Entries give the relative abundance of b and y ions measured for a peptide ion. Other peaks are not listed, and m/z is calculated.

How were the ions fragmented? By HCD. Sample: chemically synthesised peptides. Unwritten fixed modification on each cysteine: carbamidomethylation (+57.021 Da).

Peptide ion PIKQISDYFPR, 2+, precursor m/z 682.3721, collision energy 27
175.119|0.030 y1
211.144|0.200 b2
272.172|0.100 y2
339.239|0.150 b3
419.240|0.050 y3
467.298|0.240 b4
577.304|1.000 y9^2+
580.382|0.160 b5
582.303|0.290 y4
633.846|0.130 y10^2+
667.414|0.030 b6
697.330|0.070 y5
782.441|0.090 b7
784.362|0.440 y6
897.446|0.420 y7
945.504|0.020 b8
1025.505|0.530 y8
1092.572|0.040 b9
1153.600|0.270 y9
1266.684|0.030 y10

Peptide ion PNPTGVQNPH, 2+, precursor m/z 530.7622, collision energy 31
156.077|0.660 y1
212.103|1.000 b2
253.130|0.400 y2
367.172|0.090 y3
376.688|0.020 y7^2+
410.203|0.010 b4
425.214|0.600 y8^2+
482.236|0.110 y9^2+
495.231|0.150 y4
566.293|0.030 b6
594.299|0.060 y5
651.321|0.270 y6
694.352|0.040 b7
752.369|0.160 y7
808.395|0.040 b8
849.421|0.890 y8
963.464|0.060 y9

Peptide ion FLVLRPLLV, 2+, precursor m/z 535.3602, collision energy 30
118.086|0.070 y1
231.170|0.070 y2
261.160|0.450 b2
360.228|0.070 b3
420.279|0.030 b7^2+
441.307|0.050 y4
476.821|0.030 b8^2+
597.408|0.110 y5
629.413|0.070 b5
710.492|0.420 y6
809.561|1.000 y7
839.550|0.140 b7
922.645|0.110 y8
952.634|0.100 b8

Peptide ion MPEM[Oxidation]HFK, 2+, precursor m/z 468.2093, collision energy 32
147.113|0.230 y1
229.101|0.040 b2
294.181|0.180 y2
358.143|0.010 b3
402.689|1.000 y6^2+
431.240|0.160 y3
578.276|0.140 y4
642.237|0.050 b5
707.318|0.210 y5
804.371|0.580 y6

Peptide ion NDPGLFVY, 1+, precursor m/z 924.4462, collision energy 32
230.077|0.300 b2
281.150|0.130 y2
327.130|0.180 b3
384.151|0.660 b4
428.218|0.080 y3
497.235|0.880 b5
644.304|1.000 b6
695.376|0.620 y6
743.372|0.510 b7

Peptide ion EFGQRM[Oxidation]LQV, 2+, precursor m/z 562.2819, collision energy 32
118.086|0.322 y1
246.145|0.333 y2
277.118|0.299 b2
662.365|0.218 y5
765.335|0.230 b6
847.445|1.000 y7
878.419|0.736 b7
1006.477|0.195 b8